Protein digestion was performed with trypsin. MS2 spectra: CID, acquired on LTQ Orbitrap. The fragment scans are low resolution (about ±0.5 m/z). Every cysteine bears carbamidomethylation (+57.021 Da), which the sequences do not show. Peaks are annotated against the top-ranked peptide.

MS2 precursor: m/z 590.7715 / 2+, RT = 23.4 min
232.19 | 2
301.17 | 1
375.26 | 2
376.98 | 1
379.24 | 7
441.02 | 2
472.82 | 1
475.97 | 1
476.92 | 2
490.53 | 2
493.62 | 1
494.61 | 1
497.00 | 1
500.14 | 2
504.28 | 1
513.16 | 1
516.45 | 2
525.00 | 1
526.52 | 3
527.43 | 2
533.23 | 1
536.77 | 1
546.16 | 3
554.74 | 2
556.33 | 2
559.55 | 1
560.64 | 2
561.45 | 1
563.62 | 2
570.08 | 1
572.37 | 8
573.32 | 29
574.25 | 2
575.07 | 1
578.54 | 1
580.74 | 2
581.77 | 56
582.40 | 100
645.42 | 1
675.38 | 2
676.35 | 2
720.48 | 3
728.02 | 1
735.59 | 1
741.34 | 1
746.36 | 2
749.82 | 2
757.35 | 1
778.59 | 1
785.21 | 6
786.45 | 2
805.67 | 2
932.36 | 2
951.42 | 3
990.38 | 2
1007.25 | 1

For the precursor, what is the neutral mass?
Using (m/z − 1.00728) × 2, the mass is 1179.528 Da.

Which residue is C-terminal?
That is arginine (R).

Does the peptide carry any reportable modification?
No modification to report.

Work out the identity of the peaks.
379.24 y3
573.32 y5
720.48 y6
441.02 y7^2+
951.42 y8
785.21 b7-NH3
932.36 b8-NH3
581.77 precursor-H2O^2+
574.25 y5 M+1

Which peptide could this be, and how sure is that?
QTACFGHFGR
P(correct): 0.99

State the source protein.
S-adenosylmethionine synthase (Tb06.30P15.620, Q586F9), residues 364 to 373; it is shared, with other genes numbering 2.